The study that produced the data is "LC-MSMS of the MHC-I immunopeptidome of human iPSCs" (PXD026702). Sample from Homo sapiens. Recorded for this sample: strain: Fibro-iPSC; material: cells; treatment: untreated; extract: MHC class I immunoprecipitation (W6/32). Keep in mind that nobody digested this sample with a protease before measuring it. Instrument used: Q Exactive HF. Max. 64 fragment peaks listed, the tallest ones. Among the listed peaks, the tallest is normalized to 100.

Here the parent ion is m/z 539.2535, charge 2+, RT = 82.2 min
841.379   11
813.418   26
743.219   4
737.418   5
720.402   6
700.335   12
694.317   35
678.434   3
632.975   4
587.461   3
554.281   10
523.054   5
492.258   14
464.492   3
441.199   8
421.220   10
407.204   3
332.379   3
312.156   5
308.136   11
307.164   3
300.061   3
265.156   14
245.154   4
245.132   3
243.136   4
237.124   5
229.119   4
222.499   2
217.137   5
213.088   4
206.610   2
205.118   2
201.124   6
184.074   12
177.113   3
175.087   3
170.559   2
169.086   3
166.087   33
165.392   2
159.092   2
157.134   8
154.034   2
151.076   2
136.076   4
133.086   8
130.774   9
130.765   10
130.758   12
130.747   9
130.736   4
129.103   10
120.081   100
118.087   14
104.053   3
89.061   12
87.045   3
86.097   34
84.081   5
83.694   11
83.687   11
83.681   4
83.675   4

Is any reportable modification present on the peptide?
Yes. Present: acetylation on the N-terminus.

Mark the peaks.
86.097,Imm-L/I
120.081,Imm-F
166.087,y1
237.124,y2
308.136,b3
421.220,b4
492.258,b5
694.317,b7
841.379,b8

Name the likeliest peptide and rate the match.
* (ac)-AGHLASDFAF, probability 99%